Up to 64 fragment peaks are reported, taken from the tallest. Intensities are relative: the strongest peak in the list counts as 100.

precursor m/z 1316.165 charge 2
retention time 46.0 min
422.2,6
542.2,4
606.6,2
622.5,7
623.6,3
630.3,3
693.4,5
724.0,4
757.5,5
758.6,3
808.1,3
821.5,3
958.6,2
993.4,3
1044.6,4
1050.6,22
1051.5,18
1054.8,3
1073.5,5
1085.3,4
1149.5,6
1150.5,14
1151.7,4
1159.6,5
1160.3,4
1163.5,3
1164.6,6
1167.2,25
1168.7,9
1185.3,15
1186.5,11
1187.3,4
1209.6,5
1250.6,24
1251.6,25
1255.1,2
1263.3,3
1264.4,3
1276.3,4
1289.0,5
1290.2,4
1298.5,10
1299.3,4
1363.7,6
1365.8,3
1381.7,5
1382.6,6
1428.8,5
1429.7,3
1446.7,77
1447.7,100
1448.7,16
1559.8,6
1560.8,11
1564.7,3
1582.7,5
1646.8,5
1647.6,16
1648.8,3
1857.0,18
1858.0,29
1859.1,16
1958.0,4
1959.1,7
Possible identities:
* DVVMTQTPLSLPVSLGD[+57.0215]QASISC[+57.0215]R [very likely, 90%]
Modifications: carbamidomethylation on D17 and carbamidomethylation on C23 | Formula: C110H187N31O39S2 | Calculated monoisotopic mass: 2630.3044 Da | Intensity explained: 45% | Bond coverage: 14 of 23 | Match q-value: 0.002 | Residues whose order the peaks leave open: D1-V3, M4-Q6, P8-L9, P12-V13, S20-I21, S22-R24
Marked peaks: 422.2 [y3] | 622.5 [y5] | 623.6 [y5 M+1] | 693.4 [y6] | 724.0 [y13++] | 757.5 [b7-H2O] | 758.6 [b7-H2O M+1] | 821.5 [y7] | 993.4 [y8] | 1044.6 [a10] | 1050.6 [y9] | 1051.5 [y9 M+1] | 1150.5 [y21-H2O++] | 1159.6 [y21++] | 1163.5 [y10] | 1168.7 [b11-NH3] | 1185.3 [b11] | 1186.5 [b11 M+1] | 1250.6 [y11] | 1363.7 [b13-H2O] | 1381.7 [b13] | 1428.8 [y13-H2O] | 1446.7 [y13] | 1559.8 [y14] | 1646.8 [y15] | 1857.0 [y17] | 1958.0 [y18]

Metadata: Proteolytic enzyme: trypsin. The experiment used LTQ Orbitrap as its mass spectrometer. Fragments were measured at unit resolution, so match them within 0.5 m/z.